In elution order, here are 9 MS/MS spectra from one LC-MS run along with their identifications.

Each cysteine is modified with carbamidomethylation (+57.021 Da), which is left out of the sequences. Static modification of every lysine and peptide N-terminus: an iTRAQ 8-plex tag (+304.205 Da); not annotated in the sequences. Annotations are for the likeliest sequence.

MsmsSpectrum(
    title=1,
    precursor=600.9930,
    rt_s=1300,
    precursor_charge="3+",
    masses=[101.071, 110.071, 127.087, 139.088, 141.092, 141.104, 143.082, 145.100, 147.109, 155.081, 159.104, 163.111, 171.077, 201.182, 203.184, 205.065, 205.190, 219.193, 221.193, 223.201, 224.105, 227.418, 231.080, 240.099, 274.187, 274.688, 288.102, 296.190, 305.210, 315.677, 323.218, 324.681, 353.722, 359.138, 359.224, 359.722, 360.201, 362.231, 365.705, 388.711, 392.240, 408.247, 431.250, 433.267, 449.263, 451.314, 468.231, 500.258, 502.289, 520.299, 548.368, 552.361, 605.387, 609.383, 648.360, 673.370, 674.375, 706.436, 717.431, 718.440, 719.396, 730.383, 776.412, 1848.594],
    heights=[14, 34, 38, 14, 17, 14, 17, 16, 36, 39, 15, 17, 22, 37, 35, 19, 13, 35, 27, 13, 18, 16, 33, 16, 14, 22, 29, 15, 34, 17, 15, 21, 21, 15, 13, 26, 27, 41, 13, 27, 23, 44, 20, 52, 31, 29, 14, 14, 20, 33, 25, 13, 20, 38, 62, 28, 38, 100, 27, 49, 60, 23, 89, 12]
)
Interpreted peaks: 451.314 -> y1 +K, 552.361 -> y2 +T, 609.383 -> y3 +G, 706.436 -> y4 +P, 353.722 -> y4^2, 362.231 -> b1 +G, 433.267 -> b2 +A, 520.299 -> b3 +S, 648.360 -> b4 +Q, 719.396 -> b5 +A, 776.412 -> b6 +G, 296.190 -> y3-H2O^2, 431.250 -> y6-NH3^2, 502.289 -> b3-H2O, 101.071 -> imm Q, 305.210 -> tag ion
Proposed peptide: GASQAGM[Oxidation]TAPGTK - very high
Chemical formula: C61[13C]14H129N21[15N]2O25S; Calculated mass: 1799.9661 Da; Share of listed intensity explained: 36%; Backbone bonds with an ion: 10 of 12; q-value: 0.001; Source protein: Calponin (CNN1, A0A8C2R1S3); Neutral mass: 1799.957 Da

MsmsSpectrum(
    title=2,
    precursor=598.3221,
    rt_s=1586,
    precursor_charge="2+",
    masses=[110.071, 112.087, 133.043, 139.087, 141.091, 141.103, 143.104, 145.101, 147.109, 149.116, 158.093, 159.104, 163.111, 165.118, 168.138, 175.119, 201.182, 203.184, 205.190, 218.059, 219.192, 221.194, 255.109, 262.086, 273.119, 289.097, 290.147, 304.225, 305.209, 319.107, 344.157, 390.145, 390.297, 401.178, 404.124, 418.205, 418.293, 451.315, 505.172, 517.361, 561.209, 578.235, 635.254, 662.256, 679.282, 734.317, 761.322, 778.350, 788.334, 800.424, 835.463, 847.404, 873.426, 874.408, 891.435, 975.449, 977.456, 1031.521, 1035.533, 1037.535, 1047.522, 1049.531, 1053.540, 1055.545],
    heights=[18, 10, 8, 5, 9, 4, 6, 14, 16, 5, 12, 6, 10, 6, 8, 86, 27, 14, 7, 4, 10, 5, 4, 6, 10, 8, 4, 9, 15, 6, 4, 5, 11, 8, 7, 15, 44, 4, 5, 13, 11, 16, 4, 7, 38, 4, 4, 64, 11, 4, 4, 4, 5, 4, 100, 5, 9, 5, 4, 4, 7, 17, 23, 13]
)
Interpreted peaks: 175.119 -> y1 +R, 290.147 -> y2 +D, 418.205 -> y4 +GA, 578.235 -> y5 +C, 679.282 -> y6 +T, 778.350 -> y7 +V, 418.293 -> b1 +I, 517.361 -> b2 +V, 835.463 -> b5 +TCG, 158.093 -> y1-NH3, 273.119 -> y2-NH3, 344.157 -> y3-NH3, 401.178 -> y4-NH3, 561.209 -> y5-NH3, 662.256 -> y6-NH3, 761.322 -> y7-NH3, 390.297 -> a1, 218.059 -> int. CG, 262.086 -> int. TC, 289.097 -> int. CGA, 319.107 -> int. TCG, 390.145 -> int. TCGA, 404.124 -> int. CGAD, 112.087 -> imm R-NH3, 133.043 -> imm C(cam)
Proposed peptide: IVTCGADR - very high
Chemical formula: C42[13C]7H86N15[15N]O16S; Calculated mass: 1194.6334 Da; Share of listed intensity explained: 49%; Backbone bonds with an ion: 7 of 7; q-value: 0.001; Neutral mass: 1194.630 Da

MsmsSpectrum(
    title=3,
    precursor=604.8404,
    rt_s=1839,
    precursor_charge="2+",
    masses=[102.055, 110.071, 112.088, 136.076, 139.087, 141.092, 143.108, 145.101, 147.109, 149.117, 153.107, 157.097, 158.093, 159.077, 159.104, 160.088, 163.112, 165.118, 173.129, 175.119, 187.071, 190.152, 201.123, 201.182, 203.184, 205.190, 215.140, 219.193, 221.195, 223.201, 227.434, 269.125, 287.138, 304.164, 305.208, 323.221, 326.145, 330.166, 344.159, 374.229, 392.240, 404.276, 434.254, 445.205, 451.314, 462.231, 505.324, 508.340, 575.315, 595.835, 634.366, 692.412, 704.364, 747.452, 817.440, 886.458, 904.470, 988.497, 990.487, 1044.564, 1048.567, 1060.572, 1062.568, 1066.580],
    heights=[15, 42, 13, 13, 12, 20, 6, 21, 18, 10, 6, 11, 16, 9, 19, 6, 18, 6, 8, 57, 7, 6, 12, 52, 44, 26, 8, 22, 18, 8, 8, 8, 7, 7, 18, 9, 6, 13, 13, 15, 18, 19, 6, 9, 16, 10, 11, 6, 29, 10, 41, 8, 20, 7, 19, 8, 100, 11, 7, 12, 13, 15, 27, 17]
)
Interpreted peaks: 175.119 -> y1 +R, 304.164 -> y2 +E, 462.231 -> y4 +TG, 575.315 -> y5 +I, 704.364 -> y6 +E, 817.440 -> y7 +L, 392.240 -> b1 +S, 505.324 -> b2 +L, 634.366 -> b3 +E, 747.452 -> b4 +I, 158.093 -> y1-NH3, 287.138 -> y2-NH3, 344.159 -> y3-NH3, 445.205 -> y4-NH3, 595.835 -> precursor-H2O^2, 102.055 -> imm E, 112.088 -> imm R-NH3
Proposed peptide: SLEITGER - very high
Chemical formula: C44[13C]7H89N14[15N]O18; Calculated mass: 1207.6715 Da; Share of listed intensity explained: 28%; Backbone bonds with an ion: 6 of 7; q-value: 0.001; Source protein: Zinc finger CCCH-type containing 13 (ZC3H13, A0A452FCE5); Neutral mass: 1207.666 Da

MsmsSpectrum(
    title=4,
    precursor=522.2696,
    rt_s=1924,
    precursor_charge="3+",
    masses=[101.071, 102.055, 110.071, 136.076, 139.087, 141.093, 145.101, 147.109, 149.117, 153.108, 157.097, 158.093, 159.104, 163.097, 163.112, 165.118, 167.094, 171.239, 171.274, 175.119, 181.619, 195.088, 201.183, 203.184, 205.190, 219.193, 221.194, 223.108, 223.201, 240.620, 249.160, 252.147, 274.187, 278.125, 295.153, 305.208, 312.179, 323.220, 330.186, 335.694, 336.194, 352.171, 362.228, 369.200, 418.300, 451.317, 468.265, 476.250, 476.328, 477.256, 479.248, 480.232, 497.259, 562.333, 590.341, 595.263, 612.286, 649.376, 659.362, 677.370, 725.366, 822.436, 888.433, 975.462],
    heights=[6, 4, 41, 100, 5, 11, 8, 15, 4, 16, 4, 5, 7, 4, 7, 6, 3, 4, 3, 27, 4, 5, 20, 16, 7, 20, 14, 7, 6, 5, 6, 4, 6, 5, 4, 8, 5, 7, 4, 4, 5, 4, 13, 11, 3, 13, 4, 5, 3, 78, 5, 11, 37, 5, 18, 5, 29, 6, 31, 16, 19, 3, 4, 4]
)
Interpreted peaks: 175.119 -> y1 +R, 312.179 -> y2 +H, 369.200 -> y3 +G, 497.259 -> y4 +Q, 612.286 -> y5 +D, 725.366 -> y6 +L, 888.433 -> y7 +Y, 975.462 -> y8 +S, 362.228 -> b1 +G, 477.256 -> b2 +D, 590.341 -> b3 +L, 677.370 -> b4 +S, 158.093 -> y1-NH3, 295.153 -> y2-NH3, 352.171 -> y3-NH3, 479.248 -> y4-H2O, 480.232 -> y4-NH3, 240.620 -> y4-NH3^2, 595.263 -> y5-NH3, 659.362 -> b4-H2O, 822.436 -> b5-H2O, 167.094 -> int. GH-CO, 195.088 -> int. GH, 101.071 -> imm Q, 110.071 -> imm H, 136.076 -> imm Y
Proposed peptide: GDLSYLDQGHR - very high
Chemical formula: C60[13C]7H105N20[15N]O22; Calculated mass: 1563.7948 Da; Share of listed intensity explained: 64%; Backbone bonds with an ion: 10 of 10; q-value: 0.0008; Neutral mass: 1563.787 Da

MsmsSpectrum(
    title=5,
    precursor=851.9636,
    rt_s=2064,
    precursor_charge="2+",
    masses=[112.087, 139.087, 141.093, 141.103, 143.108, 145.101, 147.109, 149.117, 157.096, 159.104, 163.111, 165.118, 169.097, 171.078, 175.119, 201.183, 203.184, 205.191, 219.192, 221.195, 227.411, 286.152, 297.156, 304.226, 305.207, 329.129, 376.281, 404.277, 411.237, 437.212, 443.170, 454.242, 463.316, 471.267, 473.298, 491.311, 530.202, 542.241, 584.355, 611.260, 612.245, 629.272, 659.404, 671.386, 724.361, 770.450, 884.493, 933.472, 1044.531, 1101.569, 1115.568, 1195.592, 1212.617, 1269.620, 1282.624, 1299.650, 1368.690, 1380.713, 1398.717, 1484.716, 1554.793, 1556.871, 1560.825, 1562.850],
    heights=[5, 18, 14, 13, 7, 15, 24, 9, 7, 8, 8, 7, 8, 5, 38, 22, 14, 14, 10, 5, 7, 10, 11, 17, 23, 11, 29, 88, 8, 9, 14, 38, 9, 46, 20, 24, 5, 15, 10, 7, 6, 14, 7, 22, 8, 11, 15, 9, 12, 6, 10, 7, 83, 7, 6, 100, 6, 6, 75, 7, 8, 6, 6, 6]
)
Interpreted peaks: 175.119 -> y1 +R, 471.267 -> y4 +PAQ, 584.355 -> y5 +L, 671.386 -> y6 +S, 770.450 -> y7 +V, 884.493 -> y8 +N, 1044.531 -> y9 +C, 1115.568 -> y10 +A, 1212.617 -> y11 +P, 1299.650 -> y12 +S, 404.277 -> b1 +V, 491.311 -> b2 +S, 659.404 -> b4 +PA, 933.472 -> b6 +CN, 286.152 -> y2-NH3, 454.242 -> y4-NH3, 1195.592 -> y11-NH3, 1282.624 -> y12-NH3, 473.298 -> b2-H2O, 1101.569 -> b8-H2O, 376.281 -> a1, 463.316 -> a2, 141.103 -> int. PA-CO, 169.097 -> int. PA, 297.156 -> int. PAQ, 329.129 -> int. PAC, 443.170 -> int. PACN, 542.241 -> int. PACNV, 629.272 -> int. PACNVS, 112.087 -> imm R-NH3
Proposed peptide: VSPACNVSLPAQR - very high
Chemical formula: C65[13C]7H123N22[15N]O22S; Calculated mass: 1701.9139 Da; Share of listed intensity explained: 63%; Backbone bonds with an ion: 10 of 12; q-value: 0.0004; Neutral mass: 1701.913 Da

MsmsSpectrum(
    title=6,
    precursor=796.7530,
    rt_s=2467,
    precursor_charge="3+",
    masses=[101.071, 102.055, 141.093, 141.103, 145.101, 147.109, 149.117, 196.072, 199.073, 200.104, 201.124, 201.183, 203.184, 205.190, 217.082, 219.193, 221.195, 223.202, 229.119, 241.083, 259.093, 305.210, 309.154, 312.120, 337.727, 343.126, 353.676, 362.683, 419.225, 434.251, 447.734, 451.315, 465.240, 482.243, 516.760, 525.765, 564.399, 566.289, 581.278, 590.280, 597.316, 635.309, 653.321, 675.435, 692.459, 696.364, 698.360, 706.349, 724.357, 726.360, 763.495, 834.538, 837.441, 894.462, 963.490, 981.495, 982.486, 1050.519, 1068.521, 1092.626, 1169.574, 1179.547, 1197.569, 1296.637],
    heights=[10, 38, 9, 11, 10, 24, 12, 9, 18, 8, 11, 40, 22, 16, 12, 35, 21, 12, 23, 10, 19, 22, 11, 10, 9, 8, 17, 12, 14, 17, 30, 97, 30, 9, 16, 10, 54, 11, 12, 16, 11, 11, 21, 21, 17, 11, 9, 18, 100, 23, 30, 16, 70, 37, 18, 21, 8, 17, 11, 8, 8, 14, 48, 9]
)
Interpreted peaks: 451.315 -> y1 +K, 564.399 -> y2 +L, 692.459 -> y3 +Q, 763.495 -> y4 +A, 834.538 -> y5 +A, 1092.626 -> y7 +EE, 465.240 -> b1 +C, 566.289 -> b2 +T, 653.321 -> b3 +S, 724.357 -> b4 +A, 837.441 -> b5 +L, 894.462 -> b6 +G, 981.495 -> b7 +S, 1068.521 -> b8 +S, 1197.569 -> b9 +E, 1296.637 -> b10 +V, 675.435 -> y3-NH3, 635.309 -> b3-H2O, 706.349 -> b4-H2O, 963.490 -> b7-H2O, 1050.519 -> b8-H2O, 1179.547 -> b9-H2O, 696.364 -> a4, 1169.574 -> a9, 199.073 -> int. SE-H2O, 200.104 -> int. AQ, 201.124 -> int. EV-CO, 217.082 -> int. SE, 229.119 -> int. EV, 241.083 -> int. EE-H2O, 259.093 -> int. EE, 101.071 -> imm Q, 102.055 -> imm E, 305.210 -> tag ion
Proposed peptide: CTSALGSSEVEEAAQLK - very high
Chemical formula: C86[13C]14H170N26[15N]2O36S; Calculated mass: 2387.2464 Da; Share of listed intensity explained: 65%; Backbone bonds with an ion: 15 of 16; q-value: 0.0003; Neutral mass: 2387.237 Da

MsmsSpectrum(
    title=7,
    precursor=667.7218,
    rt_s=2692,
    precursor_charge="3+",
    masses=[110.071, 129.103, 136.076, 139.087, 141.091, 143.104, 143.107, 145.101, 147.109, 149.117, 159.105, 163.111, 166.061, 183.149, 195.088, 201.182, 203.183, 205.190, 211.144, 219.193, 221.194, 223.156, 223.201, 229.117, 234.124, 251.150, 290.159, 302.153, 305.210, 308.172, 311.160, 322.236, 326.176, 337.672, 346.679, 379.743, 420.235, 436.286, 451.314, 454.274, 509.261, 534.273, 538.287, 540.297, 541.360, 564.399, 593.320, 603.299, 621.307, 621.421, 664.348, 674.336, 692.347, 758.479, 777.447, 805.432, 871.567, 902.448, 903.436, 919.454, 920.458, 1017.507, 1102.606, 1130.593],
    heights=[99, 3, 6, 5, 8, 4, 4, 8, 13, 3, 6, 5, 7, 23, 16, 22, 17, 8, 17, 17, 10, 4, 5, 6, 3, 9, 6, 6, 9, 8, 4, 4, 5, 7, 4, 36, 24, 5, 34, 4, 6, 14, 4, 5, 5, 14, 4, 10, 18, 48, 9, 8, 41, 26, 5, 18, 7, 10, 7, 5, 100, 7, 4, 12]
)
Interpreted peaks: 451.314 -> y1 +K, 564.399 -> y2 +L, 621.421 -> y3 +G, 758.479 -> y4 +H, 379.743 -> y4^2, 871.567 -> y5 +I, 436.286 -> y5^2, 541.360 -> y7^2 +PI, 420.235 -> b1 +D, 534.273 -> b2 +N, 621.307 -> b3 +S, 692.347 -> b4 +A, 805.432 -> b5 +L, 920.458 -> b6 +D, 1017.507 -> b7 +P, 1130.593 -> b8 +I, 603.299 -> b3-H2O, 674.336 -> b4-H2O, 902.448 -> b6-H2O, 903.436 -> b6-NH3, 593.320 -> a3, 664.348 -> a4, 183.149 -> int. PI-CO, 195.088 -> int. HG, 211.144 -> int. PI, 223.156 -> int. IH-CO, 229.117 -> int. LD, 251.150 -> int. IH, 308.172 -> int. IHG, 110.071 -> imm H, 305.210 -> tag ion
Proposed peptide: DNSALDPIIHGLK - very high
Chemical formula: C75[13C]14H149N23[15N]2O26; Calculated mass: 2000.1516 Da; Share of listed intensity explained: 74%; Backbone bonds with an ion: 12 of 12; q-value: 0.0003; Neutral mass: 2000.144 Da

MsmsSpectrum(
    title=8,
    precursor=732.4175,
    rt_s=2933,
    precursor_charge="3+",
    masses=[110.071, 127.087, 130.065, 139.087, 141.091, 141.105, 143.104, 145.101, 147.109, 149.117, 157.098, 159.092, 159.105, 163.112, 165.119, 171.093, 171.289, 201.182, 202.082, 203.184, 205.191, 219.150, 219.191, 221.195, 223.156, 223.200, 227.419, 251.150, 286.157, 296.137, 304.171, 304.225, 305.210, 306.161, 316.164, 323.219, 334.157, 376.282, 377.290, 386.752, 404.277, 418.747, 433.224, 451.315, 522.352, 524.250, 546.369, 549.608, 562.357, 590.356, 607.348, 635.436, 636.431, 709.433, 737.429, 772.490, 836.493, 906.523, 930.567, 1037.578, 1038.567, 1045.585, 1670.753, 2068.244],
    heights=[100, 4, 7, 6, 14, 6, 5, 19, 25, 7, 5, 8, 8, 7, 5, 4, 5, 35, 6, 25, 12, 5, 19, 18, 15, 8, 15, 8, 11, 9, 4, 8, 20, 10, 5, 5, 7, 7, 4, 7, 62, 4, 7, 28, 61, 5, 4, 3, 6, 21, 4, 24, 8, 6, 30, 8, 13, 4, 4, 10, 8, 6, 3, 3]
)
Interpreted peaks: 451.315 -> y1 +K, 522.352 -> y2 +A, 635.436 -> y3 +I, 772.490 -> y4 +H, 386.752 -> y4^2, 930.567 -> y6 +GT, 1045.585 -> y7 +D, 404.277 -> b1 +V, 590.356 -> b2 +W, 737.429 -> b3 +F, 836.493 -> b4 +V, 1037.578 -> b6 +SN, 376.282 -> a1, 562.357 -> a2, 709.433 -> a3, 202.082 -> int. SN, 223.156 -> int. HI-CO, 251.150 -> int. HI, 433.224 -> int. WFV, 110.071 -> imm H, 159.092 -> imm W, 305.210 -> tag ion
Proposed peptide: VWFVSNIDGTHIAK - very high
Chemical formula: C88[13C]14H159N25[15N]2O26; Calculated mass: 2194.2360 Da; Share of listed intensity explained: 55%; Backbone bonds with an ion: 11 of 13; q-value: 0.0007; Neutral mass: 2194.231 Da

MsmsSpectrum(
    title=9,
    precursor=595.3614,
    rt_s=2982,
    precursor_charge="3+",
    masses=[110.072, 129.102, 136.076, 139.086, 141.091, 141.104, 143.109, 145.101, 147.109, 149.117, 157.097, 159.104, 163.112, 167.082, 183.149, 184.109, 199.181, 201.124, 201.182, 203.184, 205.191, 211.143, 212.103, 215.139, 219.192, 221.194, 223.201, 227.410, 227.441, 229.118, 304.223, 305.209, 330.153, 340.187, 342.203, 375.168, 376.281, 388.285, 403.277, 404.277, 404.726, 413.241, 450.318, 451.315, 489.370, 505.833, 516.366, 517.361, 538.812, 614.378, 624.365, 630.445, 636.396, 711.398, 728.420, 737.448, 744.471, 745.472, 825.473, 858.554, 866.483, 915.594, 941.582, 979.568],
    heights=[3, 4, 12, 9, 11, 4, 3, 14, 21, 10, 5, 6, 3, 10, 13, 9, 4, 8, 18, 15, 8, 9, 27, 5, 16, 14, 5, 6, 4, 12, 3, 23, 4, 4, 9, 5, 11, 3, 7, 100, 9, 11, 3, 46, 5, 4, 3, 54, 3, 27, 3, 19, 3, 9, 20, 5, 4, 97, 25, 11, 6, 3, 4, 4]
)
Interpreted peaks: 451.315 -> y1 +K, 614.378 -> y2 +Y, 728.420 -> y3 +N, 825.473 -> y4 +P, 413.241 -> y4^2, 404.277 -> b1 +V, 517.361 -> b2 +I, 630.445 -> b3 +L, 745.472 -> b4 +D, 858.554 -> b5 +L, 711.398 -> y3-NH3, 404.726 -> y4-NH3^2, 376.281 -> a1, 489.370 -> a2, 201.124 -> int. LD-CO, 212.103 -> int. PN, 215.139 -> int. LT, 229.118 -> int. LD, 136.076 -> imm Y, 305.209 -> tag ion
Proposed peptide: VILDLTPNYK - very high
Chemical formula: C69[13C]14H138N18[15N]2O22; Calculated mass: 1783.0705 Da; Share of listed intensity explained: 64%; Backbone bonds with an ion: 9 of 9; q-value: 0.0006; Neutral mass: 1783.062 Da

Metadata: The sample analysed here came from Capra hircus. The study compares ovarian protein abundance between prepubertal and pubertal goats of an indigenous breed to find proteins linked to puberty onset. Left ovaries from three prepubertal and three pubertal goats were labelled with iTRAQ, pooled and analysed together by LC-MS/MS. Conditions of this sample: strain: Anhui white goat; material: ovary; itraq mix: prepubertal and pubertal ovaries. The protease here was trypsin. The measurements were made on Q Exactive HF.